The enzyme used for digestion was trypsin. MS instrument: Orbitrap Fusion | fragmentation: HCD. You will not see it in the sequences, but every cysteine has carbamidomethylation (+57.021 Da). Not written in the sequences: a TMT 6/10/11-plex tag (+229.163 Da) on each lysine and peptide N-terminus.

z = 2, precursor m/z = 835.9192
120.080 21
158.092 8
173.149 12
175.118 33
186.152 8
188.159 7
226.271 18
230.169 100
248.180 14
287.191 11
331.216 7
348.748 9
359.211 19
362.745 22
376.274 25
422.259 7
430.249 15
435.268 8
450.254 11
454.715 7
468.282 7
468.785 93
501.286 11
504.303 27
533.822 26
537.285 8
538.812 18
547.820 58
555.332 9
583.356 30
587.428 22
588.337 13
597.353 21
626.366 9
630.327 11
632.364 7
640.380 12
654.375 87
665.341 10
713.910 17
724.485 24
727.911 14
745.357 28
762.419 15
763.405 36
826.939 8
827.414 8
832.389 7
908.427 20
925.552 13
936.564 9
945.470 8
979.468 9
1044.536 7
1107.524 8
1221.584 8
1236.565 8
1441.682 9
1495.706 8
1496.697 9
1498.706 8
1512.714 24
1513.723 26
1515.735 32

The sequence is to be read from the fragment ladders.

Charge 2+ and m/z 835.9192 put the neutral mass of the precursor at 1669.824 Da.

From a start of water plus a proton (19.018), the y ions read from the C-terminal end:
y1 175.118: +156.100 = R
y3 435.268: +260.150 = a gap consistent with F + L/I
y 763.405: +328.137 = residues left unassigned
y 1221.584: +458.179 = residues left unassigned
End of the y ladder to MH+: 449.25 = a gap consistent with G + Y, after taking off the terminal +229.16

b ladder, starting at 1.007 for a proton, read from the N-terminus:
b1 287.191: +286.184 = G with the terminal +229.16
b2 450.254: +163.063 = Y
b3 537.285: +87.031 = S
b4 665.341: +128.056 = Q
b6 908.427: +243.086 = a gap consistent with D + Q, or E + N, or G + W
b7 979.468: +71.041 = A
b8 1107.524: +128.056 = Q
b9 1236.565: +129.041 = E
Whole peptide (MH+, less water) minus the last b ion: 416.26 = residues left unassigned

So far the sequence reads GYSQ(243.086 Da)AQE(260.150 Da)R, with masses in place of the unread parts.

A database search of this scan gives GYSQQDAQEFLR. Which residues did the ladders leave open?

The gap of 243.086 is QD, calculated 243.086.
The gap of 260.150 is FL, calculated 260.152.
The peptide's calculated mass is 1669.826 Da.

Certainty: 99%
Matched peaks:
- immonium F, 120.080
- y1-NH3, 158.092
- y1, 175.118
- whole tag, 230.169
- b1, 287.191
- a2, 422.259
- y3, 435.268
- b2, 450.254
- b3, 537.285
- b4, 665.341
- y6, 763.405
- b6, 908.427
- b7, 979.468
- b8, 1107.524
- y10, 1221.584
- b9, 1236.565